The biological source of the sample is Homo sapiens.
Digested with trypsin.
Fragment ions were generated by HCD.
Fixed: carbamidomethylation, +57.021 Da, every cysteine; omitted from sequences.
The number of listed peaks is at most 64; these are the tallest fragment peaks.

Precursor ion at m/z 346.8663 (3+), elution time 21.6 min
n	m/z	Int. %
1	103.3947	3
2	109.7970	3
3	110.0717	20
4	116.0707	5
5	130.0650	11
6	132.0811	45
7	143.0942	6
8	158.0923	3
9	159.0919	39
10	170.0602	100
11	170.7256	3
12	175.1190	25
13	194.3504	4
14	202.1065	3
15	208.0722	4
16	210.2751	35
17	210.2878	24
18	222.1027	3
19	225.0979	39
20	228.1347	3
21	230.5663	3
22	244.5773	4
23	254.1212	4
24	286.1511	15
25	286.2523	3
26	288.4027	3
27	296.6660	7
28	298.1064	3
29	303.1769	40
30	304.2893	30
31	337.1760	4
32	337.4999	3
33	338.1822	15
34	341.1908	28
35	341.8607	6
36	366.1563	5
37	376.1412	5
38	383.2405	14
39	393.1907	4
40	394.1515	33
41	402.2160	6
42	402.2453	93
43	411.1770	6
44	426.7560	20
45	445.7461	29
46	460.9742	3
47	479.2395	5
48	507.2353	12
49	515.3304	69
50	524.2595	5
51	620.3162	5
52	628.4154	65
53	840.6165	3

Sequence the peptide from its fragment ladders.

The precursor appears at m/z 346.8663 with charge 3+; its neutral mass is 1037.577 Da.

y-ion ladder, read starting at the C-terminus, from H2O plus a proton (19.018):
y1 175.1190: +156.1012 = R
y2 303.1769: +128.0579 = Q
y3 402.2453: +99.0684 = V
y4 515.3304: +113.0851 = L/I
y5 628.4154: +113.0850 = L/I
Difference between MH+ and the last y ion: 410.17 = residues left unassigned

From a start of one proton (1.007), the b ions read from the N-terminal end:
b(n) 411.1770: +410.1697 = residues left unassigned
b(n) 524.2595: +113.0825 = L/I

Reading, N- to C-terminus: <410.1697>LLVQR (unresolved stretches are given as masses). Any L could be I.

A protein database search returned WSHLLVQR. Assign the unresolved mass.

410.1697 = WSH (calculated 410.170)
Its calculated mass is 1037.577 Da, and the precursor gives 1037.577.

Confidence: very high, 99%
Fragment annotation: {"175.12": "y1", "303.18": "y2", "402.25": "y3", "515.33": "y4", "628.42": "y5", "383.24": "y6^2", "426.76": "y7^2", "411.18": "b3", "524.26": "b4", "158.09": "y1-NH3", "286.15": "y2-NH3", "341.19": "precursor-NH3^3", "225.10": "int. SH", "228.13": "int. VQ", "338.18": "int. SHL", "110.07": "H immonium", "159.09": "W immonium"}